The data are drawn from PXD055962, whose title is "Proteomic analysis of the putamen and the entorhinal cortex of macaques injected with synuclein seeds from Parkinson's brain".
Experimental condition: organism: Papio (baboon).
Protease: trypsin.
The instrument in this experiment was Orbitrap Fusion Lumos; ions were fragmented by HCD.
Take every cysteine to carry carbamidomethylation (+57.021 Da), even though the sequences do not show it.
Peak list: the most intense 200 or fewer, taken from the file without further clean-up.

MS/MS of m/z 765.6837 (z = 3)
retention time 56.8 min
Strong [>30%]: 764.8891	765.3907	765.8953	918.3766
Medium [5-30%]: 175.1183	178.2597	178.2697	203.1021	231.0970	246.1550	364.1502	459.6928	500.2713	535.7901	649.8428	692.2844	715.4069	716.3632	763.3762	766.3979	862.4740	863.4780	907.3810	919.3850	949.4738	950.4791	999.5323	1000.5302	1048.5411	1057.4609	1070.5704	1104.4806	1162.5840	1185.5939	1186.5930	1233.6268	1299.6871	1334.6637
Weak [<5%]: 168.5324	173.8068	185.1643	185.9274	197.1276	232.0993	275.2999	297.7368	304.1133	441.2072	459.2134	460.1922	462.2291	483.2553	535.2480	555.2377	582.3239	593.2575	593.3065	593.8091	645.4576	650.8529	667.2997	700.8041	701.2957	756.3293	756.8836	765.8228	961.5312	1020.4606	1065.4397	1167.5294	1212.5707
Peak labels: 175.1183 (y(1)) | 462.2291 (y(4)) | 692.2844 (y(6)) | 918.3766 (y(8)) | 459.6928 (y(8)^2) | 1065.4397 (y(9)) | 459.2134 (b(4)) | 441.2072 (b(4)-H2O) | 460.1922 (y(8)^2+i) | 919.3850 (y(8)+i)
Likeliest peptide: DKNTPSPFIETFPEDDEASR
Estimated confidence: 0.90
Calculated monoisotopic mass: 2294.0339 Da
Error: -2.0 ppm
Intensity explained: 13%
Bonds covered: 6 of 19
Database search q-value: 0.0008
Protein: Glutamate--cysteine ligase (GCLC, A0A8I5NEU0)
Measured neutral mass: 2294.029 Da
Stretches of unproven order: D1-T4, P5-T11, P13-E14, E17-S19